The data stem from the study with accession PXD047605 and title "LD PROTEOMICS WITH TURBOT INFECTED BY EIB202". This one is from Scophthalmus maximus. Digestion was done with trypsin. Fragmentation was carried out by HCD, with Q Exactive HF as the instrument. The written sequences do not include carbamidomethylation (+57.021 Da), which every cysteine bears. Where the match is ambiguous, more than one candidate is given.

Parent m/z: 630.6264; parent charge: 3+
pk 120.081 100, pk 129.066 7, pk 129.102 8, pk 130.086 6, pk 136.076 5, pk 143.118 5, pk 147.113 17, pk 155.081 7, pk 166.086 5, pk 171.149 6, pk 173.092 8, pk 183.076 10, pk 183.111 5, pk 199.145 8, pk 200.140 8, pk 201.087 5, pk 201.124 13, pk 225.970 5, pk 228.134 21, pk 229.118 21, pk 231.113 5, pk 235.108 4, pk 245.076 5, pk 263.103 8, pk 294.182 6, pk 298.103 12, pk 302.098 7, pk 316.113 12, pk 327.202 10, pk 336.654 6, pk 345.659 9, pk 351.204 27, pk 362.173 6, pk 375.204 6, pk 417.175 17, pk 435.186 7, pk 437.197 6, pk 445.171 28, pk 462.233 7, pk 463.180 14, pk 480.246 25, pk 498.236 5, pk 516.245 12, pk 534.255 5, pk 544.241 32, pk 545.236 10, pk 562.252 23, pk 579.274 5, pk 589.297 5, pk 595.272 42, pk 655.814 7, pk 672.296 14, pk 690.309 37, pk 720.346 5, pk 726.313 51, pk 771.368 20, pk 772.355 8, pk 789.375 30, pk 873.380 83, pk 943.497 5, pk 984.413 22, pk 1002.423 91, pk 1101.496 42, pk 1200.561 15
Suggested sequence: EADFVQVVEFMDEGFK, high
Mods: none
Elemental formula: C86H124N18O28S
Theoretical neutral mass: 1888.8553 Da
Precursor mass error: +1.1 ppm
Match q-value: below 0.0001
Observed mass: 1888.857 Da
Residues whose order the peaks leave open: E1-A2
Peak annotations: 120.08: imm(F), 129.10: y1-H2O+, 130.09: y1-NH3+, 147.11: y1+, 171.15: int. VV-CO, 173.09: a2+, 183.08: b2-H2O+, 199.15: int. VV, 200.14: int. VQ-CO, 201.09: b2+, 201.12: int. VE-CO, 228.13: int. VQ, 229.12: int. VE, 235.11: int. DF-CO, 245.08: int. DE, 263.10: int. DF, 294.18: y2+, 298.10: b3-H2O+, 302.10: int. DEG, 316.11: b3+, 327.20: int. VQV, 351.20: y3+, 362.17: int. DFV, 375.20: int. FVQ, 435.19: a4+, 437.20: y7++, 445.17: b4-H2O+, 462.23: y4-H2O+, 463.18: b4+, 480.25: y4+, 534.26: a5+, 544.24: b5-H2O+, 562.25: b5+, 595.27: y5+, 655.81: y11-H2O++, 672.30: b6-H2O+, 690.31: b6+, 726.31: y6+, 771.37: b7-H2O+, 772.36: b7-NH3+, 789.38: b7+, 873.38: y7+, 984.41: y8-H2O+, 1002.42: y8+, 1101.50: y9+, 1200.56: y10+